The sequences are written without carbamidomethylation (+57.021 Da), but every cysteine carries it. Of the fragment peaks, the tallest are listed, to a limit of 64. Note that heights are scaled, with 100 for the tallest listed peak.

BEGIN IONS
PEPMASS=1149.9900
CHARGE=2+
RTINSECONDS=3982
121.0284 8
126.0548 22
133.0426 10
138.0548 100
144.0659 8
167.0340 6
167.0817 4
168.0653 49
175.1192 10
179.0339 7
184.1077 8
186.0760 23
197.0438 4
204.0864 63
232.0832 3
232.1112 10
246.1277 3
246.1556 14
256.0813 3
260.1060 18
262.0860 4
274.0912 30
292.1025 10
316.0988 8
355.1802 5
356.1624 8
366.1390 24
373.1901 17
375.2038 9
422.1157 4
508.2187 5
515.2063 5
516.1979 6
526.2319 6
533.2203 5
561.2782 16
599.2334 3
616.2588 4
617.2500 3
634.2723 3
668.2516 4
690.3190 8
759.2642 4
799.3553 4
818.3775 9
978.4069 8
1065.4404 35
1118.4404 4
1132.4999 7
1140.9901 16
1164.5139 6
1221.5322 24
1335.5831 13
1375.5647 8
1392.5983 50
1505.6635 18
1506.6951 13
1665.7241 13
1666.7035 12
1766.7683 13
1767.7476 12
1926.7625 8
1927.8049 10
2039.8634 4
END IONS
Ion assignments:
y1	175.1192
y2	246.1556
y3	375.2038
y4	561.2782
y5	690.3190
y6	818.3775
y7	978.4069
y8	1065.4404
y9	1164.5139
y10	1221.5322
y11	1335.5831
y12	1392.5983
y13	1505.6635
y14	1665.7241
y15	1766.7683
y16	1926.7625
y17	2039.8634
b2	260.1060
b3	373.1901
b4	533.2203
b5	634.2723
y12-NH3	1375.5647
b3-H2O	355.1802
b3-NH3	356.1624
b4-H2O	515.2063
b4-NH3	516.1979
b5-H2O	616.2588
b5-NH3	617.2500
b10-NH3	1118.4404
a2	232.1112
p-H2O^2	1140.9901
internal CT	262.0860
internal CTC	422.1157
imm C(cam)	133.0426
Candidates:
* QMLCTCLGNGVSCQEWEAR (prob. 99%)
Molecular formula: C92H147N29O32S4; Mass error: +0.2 ppm; Matched intensity: 46%; Protein match: Fibronectin (fn1b, A0A8C4HWA8); Protein positions: 325-343; Protein's organism: Dicentrarchus labrax; Precursor neutral mass: 2297.965 Da

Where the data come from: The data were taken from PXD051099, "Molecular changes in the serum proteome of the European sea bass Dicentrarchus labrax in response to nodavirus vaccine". Biological source: Dicentrarchus labrax. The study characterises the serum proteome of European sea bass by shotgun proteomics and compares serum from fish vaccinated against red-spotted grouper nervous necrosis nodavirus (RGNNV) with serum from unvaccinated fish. Sample conditions: material: blood serum. The digest was prepared with trypsin. MS instrument: Orbitrap Exploris 480.